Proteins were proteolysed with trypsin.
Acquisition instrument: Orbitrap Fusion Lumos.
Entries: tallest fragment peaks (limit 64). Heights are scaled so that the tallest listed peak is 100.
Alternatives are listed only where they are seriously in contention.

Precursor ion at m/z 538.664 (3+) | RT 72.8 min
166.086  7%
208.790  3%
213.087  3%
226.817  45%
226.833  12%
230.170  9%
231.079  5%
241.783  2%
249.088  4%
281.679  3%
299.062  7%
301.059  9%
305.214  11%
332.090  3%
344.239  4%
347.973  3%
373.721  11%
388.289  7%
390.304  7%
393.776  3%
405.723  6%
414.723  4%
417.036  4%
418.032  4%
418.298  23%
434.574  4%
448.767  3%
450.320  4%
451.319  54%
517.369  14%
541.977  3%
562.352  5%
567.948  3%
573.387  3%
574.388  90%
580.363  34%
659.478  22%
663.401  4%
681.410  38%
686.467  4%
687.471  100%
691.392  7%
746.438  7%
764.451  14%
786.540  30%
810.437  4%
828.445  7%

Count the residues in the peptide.
9 residues.

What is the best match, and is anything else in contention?
[+304.2071]-LVGLVM[+15.9949]TEK[+304.2071], 99%

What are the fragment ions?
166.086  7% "unknown"
208.790  3% "unknown"
213.087  3% "unknown"
226.817  45% "unknown"
226.833  12% "unknown"
230.170  9% "unknown"
231.079  5% "int M[+15.9949]T-H2O"
241.783  2% "unknown"
249.088  4% "int M[+15.9949]T"
281.679  3% "y2-H2O^2"
299.062  7% "unknown"
301.059  9% "unknown"
305.214  11% "tag ion"
332.090  3% "unknown"
344.239  4% "unknown"
347.973  3% "unknown"
373.721  11% "unknown"
388.289  7% "unknown"
390.304  7% "a1"
393.776  3% "unknown"
405.723  6% "y4-H2O^2"
414.723  4% "y4^2"
417.036  4% "unknown"
418.032  4% "unknown"
418.298  23% "b1"
434.574  4% "unknown"
448.767  3% "unknown"
450.320  4% "unknown"
451.319  54% "y1"
517.369  14% "b2"
541.977  3% "unknown"
562.352  5% "y2-H2O"
567.948  3% "unknown"
573.387  3% "unknown"
574.388  90% "b3"
580.363  34% "y2"
659.478  22% "a4"
663.401  4% "y3-H2O"
681.410  38% "y3"
686.467  4% "unknown"
687.471  100% "b4"
691.392  7% "unknown"
746.438  7% "unknown"
764.451  14% "y4-CH4SO"
786.540  30% "b5"
810.437  4% "y4-H2O"
828.445  7% "y4"

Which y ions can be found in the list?
y1, y2, y3 and y4.

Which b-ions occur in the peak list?
b1, b2, b3, b4 and b5.